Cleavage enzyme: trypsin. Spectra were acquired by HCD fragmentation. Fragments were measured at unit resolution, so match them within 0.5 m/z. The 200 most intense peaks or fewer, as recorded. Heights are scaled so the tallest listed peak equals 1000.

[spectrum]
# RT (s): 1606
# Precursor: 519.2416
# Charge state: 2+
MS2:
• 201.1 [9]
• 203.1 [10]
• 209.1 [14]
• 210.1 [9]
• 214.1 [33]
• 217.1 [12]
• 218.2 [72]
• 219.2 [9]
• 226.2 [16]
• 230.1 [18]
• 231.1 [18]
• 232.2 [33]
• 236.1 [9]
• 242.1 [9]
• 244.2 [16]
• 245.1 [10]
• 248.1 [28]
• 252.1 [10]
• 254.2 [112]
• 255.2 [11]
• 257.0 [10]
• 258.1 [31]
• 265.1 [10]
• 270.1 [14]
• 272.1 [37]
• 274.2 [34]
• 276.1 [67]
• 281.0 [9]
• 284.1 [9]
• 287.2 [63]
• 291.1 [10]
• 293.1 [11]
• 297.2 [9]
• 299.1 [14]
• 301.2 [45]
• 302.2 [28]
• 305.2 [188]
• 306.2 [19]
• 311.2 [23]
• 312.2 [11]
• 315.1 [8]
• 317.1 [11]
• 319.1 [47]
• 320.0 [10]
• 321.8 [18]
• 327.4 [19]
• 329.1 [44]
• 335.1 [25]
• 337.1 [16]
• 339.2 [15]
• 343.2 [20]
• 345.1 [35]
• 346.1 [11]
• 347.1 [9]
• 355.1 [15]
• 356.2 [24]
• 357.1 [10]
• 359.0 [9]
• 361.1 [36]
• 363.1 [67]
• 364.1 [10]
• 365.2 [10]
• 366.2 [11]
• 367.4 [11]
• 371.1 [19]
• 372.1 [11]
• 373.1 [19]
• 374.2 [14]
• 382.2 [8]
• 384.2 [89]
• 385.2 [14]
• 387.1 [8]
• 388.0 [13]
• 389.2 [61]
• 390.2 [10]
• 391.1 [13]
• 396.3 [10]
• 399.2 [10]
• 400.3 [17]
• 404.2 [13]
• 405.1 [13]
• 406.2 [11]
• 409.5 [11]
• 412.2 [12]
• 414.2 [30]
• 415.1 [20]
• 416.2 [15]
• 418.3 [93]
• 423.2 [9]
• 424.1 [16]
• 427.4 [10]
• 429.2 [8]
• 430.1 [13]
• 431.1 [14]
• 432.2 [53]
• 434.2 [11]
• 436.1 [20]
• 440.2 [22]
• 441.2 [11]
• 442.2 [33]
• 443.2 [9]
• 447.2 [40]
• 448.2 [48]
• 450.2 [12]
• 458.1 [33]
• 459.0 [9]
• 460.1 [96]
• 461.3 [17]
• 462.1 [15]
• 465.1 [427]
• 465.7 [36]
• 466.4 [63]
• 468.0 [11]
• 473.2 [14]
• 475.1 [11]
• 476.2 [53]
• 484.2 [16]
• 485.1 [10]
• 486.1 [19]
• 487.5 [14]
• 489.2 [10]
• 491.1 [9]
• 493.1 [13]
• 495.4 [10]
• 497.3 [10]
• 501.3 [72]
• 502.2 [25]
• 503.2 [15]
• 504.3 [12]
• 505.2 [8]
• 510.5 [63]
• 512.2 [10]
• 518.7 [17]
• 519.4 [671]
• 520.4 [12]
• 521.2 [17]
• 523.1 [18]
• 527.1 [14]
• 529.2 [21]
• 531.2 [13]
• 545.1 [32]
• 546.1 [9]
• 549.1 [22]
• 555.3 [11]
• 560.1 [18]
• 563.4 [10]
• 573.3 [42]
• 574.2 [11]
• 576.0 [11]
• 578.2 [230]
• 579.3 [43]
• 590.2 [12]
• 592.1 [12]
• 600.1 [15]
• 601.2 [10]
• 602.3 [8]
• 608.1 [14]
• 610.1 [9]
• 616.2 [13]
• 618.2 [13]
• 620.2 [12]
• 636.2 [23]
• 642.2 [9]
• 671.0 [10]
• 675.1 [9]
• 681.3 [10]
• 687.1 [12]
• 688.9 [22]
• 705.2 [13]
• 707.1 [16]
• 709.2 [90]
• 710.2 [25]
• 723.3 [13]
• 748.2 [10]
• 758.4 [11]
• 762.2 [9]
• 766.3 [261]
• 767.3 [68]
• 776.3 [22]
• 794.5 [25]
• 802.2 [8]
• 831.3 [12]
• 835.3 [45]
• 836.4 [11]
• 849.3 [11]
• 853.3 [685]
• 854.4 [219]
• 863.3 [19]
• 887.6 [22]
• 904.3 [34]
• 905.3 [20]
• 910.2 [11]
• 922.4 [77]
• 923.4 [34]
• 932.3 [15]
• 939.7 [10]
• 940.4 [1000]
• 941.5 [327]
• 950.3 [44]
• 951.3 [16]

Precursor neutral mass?
1036.469 Da, the result of (m/z minus 1.00728) times 2.

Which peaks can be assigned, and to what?
218.2 y2 +AK; 305.2 y3 +S; 465.1 y4 +C[+57.0215]; 578.2 y5 +I; 709.2 y6 +M; 766.3 y7 +G; 853.3 y8 +S; 940.4 y9 +S; 272.1 b3 +PSS; 329.1 b4 +G; 460.1 b5 +M; 573.3 b6 +I; 447.2 y4-H2O; 448.2 y4-NH3; 835.3 y8-H2O; 418.3 y8-H2O++; 922.4 y9-H2O; 254.2 b3-H2O; 442.2 b5-H2O; 301.2 a4; 443.2 b5-H2O 13C; 461.3 b5 13C; 574.2 b6 13C; 579.3 y5 13C; 710.2 y6 13C; 767.3 y7 13C; 836.4 y8-H2O 13C; 854.4 y8 13C; 923.4 y9-H2O 13C; 941.5 y9 13C

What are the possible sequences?
PSSGMIC[+57.0215]SAK
Confidence: 0.99
Alternatives: n/a

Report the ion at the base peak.
Peak m/z 940.4 -> y9: the last 9 residues (SSGMICSAK), charge 1+.

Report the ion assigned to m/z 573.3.
m/z 573.3 represents b6, namely the first 6 residues (PSSGMI), charge 1+.

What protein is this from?
Putative tRNA-binding protein YtpR (ytpR, O34943), residues 164 to 173.

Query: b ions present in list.
b3, b4, b5 and b6.